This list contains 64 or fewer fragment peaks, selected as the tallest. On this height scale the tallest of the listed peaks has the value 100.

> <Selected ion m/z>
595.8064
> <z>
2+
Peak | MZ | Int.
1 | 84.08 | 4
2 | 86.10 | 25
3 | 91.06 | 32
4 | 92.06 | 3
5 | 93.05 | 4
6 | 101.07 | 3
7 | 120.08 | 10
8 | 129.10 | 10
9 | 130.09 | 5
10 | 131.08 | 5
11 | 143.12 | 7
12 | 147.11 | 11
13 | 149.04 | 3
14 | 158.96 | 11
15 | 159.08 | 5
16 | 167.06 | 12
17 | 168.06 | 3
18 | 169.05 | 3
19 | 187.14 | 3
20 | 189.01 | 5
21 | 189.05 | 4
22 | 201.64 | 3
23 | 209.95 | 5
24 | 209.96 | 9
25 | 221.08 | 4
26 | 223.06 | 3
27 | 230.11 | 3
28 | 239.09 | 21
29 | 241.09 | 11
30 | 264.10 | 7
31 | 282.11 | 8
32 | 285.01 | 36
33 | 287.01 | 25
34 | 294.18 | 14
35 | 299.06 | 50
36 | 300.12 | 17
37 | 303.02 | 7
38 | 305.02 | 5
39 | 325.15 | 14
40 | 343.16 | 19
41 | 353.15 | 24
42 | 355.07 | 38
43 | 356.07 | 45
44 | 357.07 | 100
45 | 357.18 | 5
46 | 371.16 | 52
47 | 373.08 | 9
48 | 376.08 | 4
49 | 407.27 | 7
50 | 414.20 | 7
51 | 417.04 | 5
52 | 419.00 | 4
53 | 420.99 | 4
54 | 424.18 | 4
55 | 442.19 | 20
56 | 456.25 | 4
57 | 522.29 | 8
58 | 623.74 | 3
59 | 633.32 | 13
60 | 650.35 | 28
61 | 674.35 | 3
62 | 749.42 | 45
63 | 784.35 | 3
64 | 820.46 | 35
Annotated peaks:
- 147.11: y1
- 294.18: y2
- 407.27: y3
- 522.29: y4
- 650.35: y5
- 749.42: y6
- 820.46: y7
- 300.12: b3
- 371.16: b4
- 442.19: b5
- 784.35: b8
- 129.10: y1-H2O
- 130.09: y1-NH3
- 633.32: y5-NH3
- 282.11: b3-H2O
- 353.15: b4-H2O
- 424.18: b5-H2O
- 343.16: a4
- 414.20: a5
- 230.11: int(SAA)
- 357.18: int(QDL)
- 456.25: int(VQDL)
- 84.08: Imm-K-NH3
- 86.10: Imm-L/I
- 101.07: Imm-Q
- 120.08: Imm-F
Putative peptide: (-17.03)-QTSAAVQDLFK
Confidence: 0.99
Modified residues: cyclisation to pyroglutamate on the N-terminus | Chemical formula: C53H83N13O18 | Precursor mass error: +0.3 ppm | Backbone bonds with an ion: 8 of 10 | Precursor neutral mass: 1189.598 Da

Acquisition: The analysed material came from Candidatus Nitrosocaldus cavascurensis. Sample conditions: material: cell membrane fraction; medium: freshwater medium with 1 mM ammonium chloride and 1 mM pyruvate; setting: bioreactor batch culture at 68 °C, pH 7.0; extract: n-dodecyl-beta-D-maltoside solubilized membrane proteins, blue-native PAGE gel bands. The peptides come from proteins digested with trypsin. The mass spectrometer was Q Exactive HF. Charge deconvolution was applied to those fragments whose charge was readable.